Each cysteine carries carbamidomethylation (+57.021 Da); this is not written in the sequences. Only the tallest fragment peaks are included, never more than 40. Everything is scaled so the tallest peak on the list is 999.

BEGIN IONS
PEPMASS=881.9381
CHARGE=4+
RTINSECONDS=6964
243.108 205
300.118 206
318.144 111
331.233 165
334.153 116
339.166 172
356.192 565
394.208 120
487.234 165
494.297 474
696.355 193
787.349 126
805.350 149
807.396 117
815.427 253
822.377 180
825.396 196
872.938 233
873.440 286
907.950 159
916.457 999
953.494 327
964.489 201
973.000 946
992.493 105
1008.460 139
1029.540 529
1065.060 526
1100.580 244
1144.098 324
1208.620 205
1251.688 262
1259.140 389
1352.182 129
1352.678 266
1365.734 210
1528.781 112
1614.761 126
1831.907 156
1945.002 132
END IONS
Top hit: LNQMSTFWTESAAILSDTYNGKIKESDYLAK (0.99)
Modified residues: none
Chemical formula: C157H242N38O52S
Precursor error: +1.5 ppm
Backbone bonds with an ion: 20 of 30
Species: Streptococcus mutans
Residues the ladder does not order: L1-Q3, S5-F7, T18-Y19, G21-I23, S26-D27, L29-K31
Ions assigned: 243.108 NQ internal, 331.233 y3, 334.153 FW internal, 339.166 b3-17, 356.192 b3, 487.234 b4, 494.297 y4, 696.355 y6, 805.350 b7-17, 807.396 y7-18, 815.427 y14^2, 822.377 b7, 825.396 y7, 872.938 y15^2, 873.440 y15^2 isotope, 907.950 y16-17^2, 916.457 y16^2, 953.494 y8, 964.489 y17-17^2, 973.000 y17^2, 1008.460 b8, 1029.540 y18^2, 1065.060 y19^2, 1100.580 y20^2, 1144.098 y21^2, 1208.620 y22^2, 1251.688 y11, 1259.140 y23^2, 1352.182 y24^2, 1352.678 y24^2 isotope, 1365.734 y12, 1831.907 y16, 1945.002 y17

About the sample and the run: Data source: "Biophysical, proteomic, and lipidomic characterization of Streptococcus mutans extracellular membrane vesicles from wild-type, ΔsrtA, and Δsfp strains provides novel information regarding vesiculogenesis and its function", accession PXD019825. Sampled organism(s): Streptococcus mutans serotype C. Streptococcus mutans wild type and deletion mutants of sortase A and the 4'-phosphopantetheinyl transferase Sfp were compared. These runs are the proteomes of cytoplasmic membrane preparations from each strain. The design tests how the gene deletions change the membrane proteome. Sample details: material: cytoplasmic membrane; medium: Terleckyj defined medium; genotype: sfp deletion. The peptides result from digestion with trypsin. Mass spectrometer used: Q Exactive HF.